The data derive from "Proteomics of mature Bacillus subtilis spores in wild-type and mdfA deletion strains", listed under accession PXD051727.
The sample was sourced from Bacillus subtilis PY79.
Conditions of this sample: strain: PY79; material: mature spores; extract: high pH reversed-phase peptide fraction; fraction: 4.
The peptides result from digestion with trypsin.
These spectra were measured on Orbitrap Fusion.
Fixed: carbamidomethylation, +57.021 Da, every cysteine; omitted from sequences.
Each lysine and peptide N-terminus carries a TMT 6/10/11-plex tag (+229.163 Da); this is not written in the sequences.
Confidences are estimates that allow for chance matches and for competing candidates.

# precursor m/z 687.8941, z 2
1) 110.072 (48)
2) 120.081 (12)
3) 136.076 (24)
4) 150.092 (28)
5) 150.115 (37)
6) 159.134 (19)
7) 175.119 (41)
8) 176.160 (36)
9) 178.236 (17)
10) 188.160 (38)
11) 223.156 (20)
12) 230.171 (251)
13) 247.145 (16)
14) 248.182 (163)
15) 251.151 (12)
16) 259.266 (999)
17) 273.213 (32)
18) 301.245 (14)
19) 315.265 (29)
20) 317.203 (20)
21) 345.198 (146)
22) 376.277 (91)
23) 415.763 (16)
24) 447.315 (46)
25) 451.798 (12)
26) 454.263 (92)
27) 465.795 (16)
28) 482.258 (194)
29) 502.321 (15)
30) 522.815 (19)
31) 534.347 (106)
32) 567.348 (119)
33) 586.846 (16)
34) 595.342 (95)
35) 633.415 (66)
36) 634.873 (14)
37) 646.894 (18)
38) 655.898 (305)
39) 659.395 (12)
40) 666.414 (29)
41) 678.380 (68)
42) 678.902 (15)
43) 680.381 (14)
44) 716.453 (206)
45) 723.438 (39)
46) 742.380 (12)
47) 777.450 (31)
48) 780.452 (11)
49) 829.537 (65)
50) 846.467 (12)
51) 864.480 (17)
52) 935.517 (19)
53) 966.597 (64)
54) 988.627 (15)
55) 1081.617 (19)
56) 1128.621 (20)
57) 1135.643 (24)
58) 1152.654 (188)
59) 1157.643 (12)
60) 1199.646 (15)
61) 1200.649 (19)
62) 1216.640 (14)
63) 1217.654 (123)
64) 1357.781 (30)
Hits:
  DHIM[Oxidation]VSAK - 0.99
Modified residues: oxidation on M4 | Precursor mass error: -0.5 ppm | Explained intensity: 48% | Bond coverage: 7 of 7 | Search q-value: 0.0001 | Taxon: Bacillus subtilis | Order not fixed by the main ion series: none
Matched peaks: 655.90 (precursor-64^2), 230.17 (whole tag), 716.45 (y5-64), 482.26 (b2), 345.20 (b1), 567.35 (a3), 534.35 (y3), 595.34 (b3), 454.26 (a2), 376.28 (y1), 678.38 (b4-64), 633.42 (y4), 829.54 (y6-64), 966.60 (y7-64), 110.07 (immonium H), 447.32 (y2), 777.45 (b5-64), 317.20 (a1), 935.52 (b7-64), 864.48 (b6-64), 742.38 (b4), 780.45 (y5)